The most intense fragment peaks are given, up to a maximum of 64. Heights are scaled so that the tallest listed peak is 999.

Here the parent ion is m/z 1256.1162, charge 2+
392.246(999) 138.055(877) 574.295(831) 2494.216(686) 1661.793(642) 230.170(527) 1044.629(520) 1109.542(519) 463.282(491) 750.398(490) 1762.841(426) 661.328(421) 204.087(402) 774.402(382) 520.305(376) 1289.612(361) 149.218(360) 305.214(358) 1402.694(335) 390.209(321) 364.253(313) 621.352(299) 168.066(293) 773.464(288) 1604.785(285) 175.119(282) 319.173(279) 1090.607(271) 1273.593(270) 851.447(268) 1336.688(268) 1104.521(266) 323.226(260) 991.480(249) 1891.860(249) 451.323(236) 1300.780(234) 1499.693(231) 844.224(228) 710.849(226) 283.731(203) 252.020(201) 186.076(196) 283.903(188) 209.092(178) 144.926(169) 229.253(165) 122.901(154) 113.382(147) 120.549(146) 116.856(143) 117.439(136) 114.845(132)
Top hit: [TMTpro]-SAGTETGSNINANSELSPSAGSR
Confidence: confident, 99%
Modified residues: a TMTpro tag on the N-terminus | Formula: C94[13C]7H168N30[15N]2O42 | Calculated monoisotopic mass: 2510.2169 Da | Error: +0.4 ppm | Matched intensity: 44% | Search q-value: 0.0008 | Species: Mus musculus | Precursor neutral mass: 2510.218 Da | Order not shown by the fragments: G7-N9, N11-A12, N13-E15, P18-S19, G21-S22
Explained peaks: 175.119 y1; 319.173 y3; 390.209 y4; 574.295 y6; 661.328 y7; 774.402 y8; 1104.521 y11; 1289.612 y13; 1402.694 y14; 392.246 b1; 463.282 b2; 520.305 b3; 621.352 b4; 750.398 b5; 851.447 b6; 1109.542 b9; 1499.693 y15-NH3; 364.253 a1; 305.214 tag ion

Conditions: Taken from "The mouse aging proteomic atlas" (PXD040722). Taxonomy: Mus musculus. Sample details: strain: C57BL/6J; genotype: wild type; mixed in run: ages 6, 15, 24 and 30 months. The digesting enzyme was trypsin. MS instrument: Orbitrap Fusion Lumos.